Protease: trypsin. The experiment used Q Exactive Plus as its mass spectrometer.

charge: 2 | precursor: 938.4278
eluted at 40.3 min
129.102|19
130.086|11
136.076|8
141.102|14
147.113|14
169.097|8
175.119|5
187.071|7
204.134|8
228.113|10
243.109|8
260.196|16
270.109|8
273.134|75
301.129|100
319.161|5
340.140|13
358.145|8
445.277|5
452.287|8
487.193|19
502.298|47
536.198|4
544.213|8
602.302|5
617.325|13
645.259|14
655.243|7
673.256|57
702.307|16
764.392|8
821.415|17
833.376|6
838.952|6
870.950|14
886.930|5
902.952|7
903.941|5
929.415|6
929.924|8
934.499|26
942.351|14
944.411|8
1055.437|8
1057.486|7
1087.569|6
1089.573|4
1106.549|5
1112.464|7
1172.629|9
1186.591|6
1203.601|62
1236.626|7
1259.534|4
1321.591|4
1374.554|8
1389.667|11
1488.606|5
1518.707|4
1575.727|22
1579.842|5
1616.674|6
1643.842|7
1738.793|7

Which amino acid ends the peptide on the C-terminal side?
Lysine (K)

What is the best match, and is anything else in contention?
- HYGEGEPGDLGFDGGQLK | 0.99

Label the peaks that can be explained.
129.102 = y1-18, 130.086 = y1-17, 136.076 = imm(Y), 147.113 = y1, 187.071 = int GE, 243.109 = int GGQ, 260.196 = y2, 270.109 = int PGD, 273.134 = a2, 301.129 = b2, 340.140 = b3-18, 445.277 = y4, 487.193 = b4, 502.298 = y5, 544.213 = b5, 602.302 = y12^2+, 617.325 = y6, 645.259 = a6, 655.243 = b6-18, 673.256 = b6, 764.392 = y7, 821.415 = y8, 929.415 = precursor-18^2+, 929.924 = precursor-17^2+, 934.499 = y9, 942.351 = b9, 1055.437 = b10, 1106.549 = y11, 1112.464 = b11, 1203.601 = y12, 1259.534 = b12, 1374.554 = b13, 1389.667 = y14, 1488.606 = b15, 1518.707 = y15, 1575.727 = y16, 1616.674 = b16, 1738.793 = y17

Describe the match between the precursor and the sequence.
Theoretical m/z 938.4290; mass error -1.3 ppm.

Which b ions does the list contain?
b2, b4, b5, b6, b9, b10, b11, b12, b13, b15 and b16.

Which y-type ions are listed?
y1, y2, y4, y5, y6, y7, y8, y9, y11, y12, y14, y15, y16 and y17.

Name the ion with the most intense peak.
The ion at m/z 301.129 is b2, corresponding to the first 2 residues (HY), charge 1+.